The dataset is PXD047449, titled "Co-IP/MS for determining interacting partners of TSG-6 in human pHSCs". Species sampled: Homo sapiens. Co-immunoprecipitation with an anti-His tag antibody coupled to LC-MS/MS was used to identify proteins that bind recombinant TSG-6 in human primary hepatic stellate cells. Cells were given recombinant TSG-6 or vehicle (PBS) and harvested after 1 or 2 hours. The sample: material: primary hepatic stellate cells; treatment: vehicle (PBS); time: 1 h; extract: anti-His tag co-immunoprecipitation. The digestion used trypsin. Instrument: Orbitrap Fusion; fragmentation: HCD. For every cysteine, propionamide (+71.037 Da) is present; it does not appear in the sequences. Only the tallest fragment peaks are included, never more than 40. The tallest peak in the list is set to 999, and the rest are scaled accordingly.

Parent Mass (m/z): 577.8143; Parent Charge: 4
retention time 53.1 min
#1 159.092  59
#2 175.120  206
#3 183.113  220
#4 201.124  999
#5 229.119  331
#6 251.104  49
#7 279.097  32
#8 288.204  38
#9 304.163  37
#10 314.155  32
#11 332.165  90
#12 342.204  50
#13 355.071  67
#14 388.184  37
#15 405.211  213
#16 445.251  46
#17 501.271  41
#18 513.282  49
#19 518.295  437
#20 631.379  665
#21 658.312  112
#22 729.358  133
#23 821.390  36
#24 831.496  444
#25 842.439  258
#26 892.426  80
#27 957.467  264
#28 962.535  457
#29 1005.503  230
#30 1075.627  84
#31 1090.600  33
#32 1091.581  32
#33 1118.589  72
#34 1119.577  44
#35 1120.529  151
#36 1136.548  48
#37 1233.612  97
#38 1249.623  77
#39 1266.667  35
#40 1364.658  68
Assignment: LDLAGRDLTDYLMK(+72.02)ILTER
Assignment confidence: 75%
Next best: none of these (25%)
Interpreted peaks: y1 175.120, y2 304.163, y3 405.211, y4 518.295, y5 631.379, y6 831.496, y7 962.535, y8 1075.627, b2 229.119, b3 342.204, b11 1233.612, y3-NH3 388.184, y4-NH3 501.271, a2 201.124, int(DY-CO) 251.104, int(DY) 279.097, int(MK(+72.02)) 332.165, int(LMK(+72.02)) 445.251